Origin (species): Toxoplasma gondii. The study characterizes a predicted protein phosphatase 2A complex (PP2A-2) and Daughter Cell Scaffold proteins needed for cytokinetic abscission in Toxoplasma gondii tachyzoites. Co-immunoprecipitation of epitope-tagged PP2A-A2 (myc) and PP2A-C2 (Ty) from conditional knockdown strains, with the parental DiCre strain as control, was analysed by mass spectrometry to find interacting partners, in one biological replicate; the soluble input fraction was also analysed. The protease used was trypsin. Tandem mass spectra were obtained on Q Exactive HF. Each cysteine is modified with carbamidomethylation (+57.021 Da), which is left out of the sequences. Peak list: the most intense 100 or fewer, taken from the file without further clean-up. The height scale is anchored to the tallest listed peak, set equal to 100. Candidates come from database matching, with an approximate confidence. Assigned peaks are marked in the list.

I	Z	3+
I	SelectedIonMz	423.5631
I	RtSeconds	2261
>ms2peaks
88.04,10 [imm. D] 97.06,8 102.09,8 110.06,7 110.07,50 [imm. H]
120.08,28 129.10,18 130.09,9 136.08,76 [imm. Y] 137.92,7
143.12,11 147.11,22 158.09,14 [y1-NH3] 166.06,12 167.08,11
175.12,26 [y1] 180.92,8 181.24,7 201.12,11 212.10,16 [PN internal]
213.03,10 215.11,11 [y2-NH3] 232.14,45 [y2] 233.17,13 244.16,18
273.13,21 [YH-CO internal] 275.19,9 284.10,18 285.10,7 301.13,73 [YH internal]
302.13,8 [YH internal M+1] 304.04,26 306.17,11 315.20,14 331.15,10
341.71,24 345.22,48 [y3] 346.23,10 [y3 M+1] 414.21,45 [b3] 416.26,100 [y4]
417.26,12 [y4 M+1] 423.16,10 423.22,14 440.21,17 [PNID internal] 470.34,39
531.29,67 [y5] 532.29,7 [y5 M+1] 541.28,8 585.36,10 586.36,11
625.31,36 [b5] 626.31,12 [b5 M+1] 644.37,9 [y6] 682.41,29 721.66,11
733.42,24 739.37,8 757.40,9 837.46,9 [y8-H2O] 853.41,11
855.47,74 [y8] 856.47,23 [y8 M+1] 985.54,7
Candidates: {"IYHPNIDALGR": "secure"}
Calculated mass: 1267.6673 Da
Cleavages seen: 7 of 10
From protein: Ubiquitin-conjugating enzyme subfamily protein (TGME49_304770, A0A125YYP2)
Location: 74-84
Taxon: Toxoplasma gondii
Neutral mass: 1267.667 Da